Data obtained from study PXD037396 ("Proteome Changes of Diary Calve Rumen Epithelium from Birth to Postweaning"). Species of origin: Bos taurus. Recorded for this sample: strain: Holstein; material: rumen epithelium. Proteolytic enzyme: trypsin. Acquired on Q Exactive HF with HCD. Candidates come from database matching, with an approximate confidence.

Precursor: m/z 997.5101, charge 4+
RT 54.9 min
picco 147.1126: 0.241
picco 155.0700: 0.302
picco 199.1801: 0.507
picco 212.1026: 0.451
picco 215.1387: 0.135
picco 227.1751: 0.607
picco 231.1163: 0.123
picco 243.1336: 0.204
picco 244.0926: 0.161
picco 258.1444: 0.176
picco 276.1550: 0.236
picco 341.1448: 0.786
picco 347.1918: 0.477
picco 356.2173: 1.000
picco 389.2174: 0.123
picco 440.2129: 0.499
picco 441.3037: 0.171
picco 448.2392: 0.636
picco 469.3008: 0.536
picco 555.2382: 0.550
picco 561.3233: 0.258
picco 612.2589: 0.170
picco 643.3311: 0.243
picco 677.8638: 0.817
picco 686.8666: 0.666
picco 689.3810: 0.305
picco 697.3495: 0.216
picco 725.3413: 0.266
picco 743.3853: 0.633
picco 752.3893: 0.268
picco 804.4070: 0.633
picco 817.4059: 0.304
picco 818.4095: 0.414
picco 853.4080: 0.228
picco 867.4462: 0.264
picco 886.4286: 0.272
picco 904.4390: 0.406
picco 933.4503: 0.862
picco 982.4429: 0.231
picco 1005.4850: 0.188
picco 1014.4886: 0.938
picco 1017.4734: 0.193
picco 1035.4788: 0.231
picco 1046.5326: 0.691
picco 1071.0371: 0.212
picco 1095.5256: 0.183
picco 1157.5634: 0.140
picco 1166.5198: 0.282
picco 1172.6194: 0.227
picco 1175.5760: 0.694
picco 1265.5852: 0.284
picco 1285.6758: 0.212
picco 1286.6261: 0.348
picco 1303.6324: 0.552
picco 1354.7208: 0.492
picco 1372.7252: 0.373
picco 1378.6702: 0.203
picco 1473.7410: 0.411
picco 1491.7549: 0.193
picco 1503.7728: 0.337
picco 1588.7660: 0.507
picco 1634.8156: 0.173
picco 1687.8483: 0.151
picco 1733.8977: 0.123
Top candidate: ILEIPYKGEELSMMVLLPNEVDGLQELEDQLTAEK [99%]
Mods: none
Elemental formula: C176H288N40O60S2
Theoretical neutral mass: 3986.0156 Da
Error: -1.1 ppm
Labelled peaks: 147.1126 is y1, 199.1801 is a2, 212.1026 is PN internal, 215.1387 is LT internal, 227.1751 is b2, 231.1163 is MV internal, 243.1336 is LE internal, 244.0926 is NE internal, 258.1444 is y2-H2O, 276.1550 is y2, 341.1448 is PNE internal, 347.1918 is y3, 356.2173 is b3, 389.2174 is PYK internal, 440.2129 is PNEV internal, 441.3037 is a4, 448.2392 is y4, 469.3008 is b4, 555.2382 is PNEVD internal, 561.3233 is y5, 612.2589 is PNEVDG internal, 677.8638 is b12-H2O(2+), 686.8666 is b12(2+), 689.3810 is y6, 743.3853 is b13-H2O(2+), 752.3893 is b13(2+), 804.4070 is y7, 867.4462 is b15(2+), 933.4503 is y8, 1005.4850 is y18-H2O(2+), 1014.4886 is y18(2+), 1046.5326 is y9, 1071.0371 is y19(2+), 1157.5634 is y10-H2O, 1172.6194 is b10, 1175.5760 is y10, 1303.6324 is y11, 1354.7208 is b12-H2O, 1372.7252 is b12, 1473.7410 is y13, 1503.7728 is b13, 1588.7660 is y14, 1634.8156 is b14, 1687.8483 is y15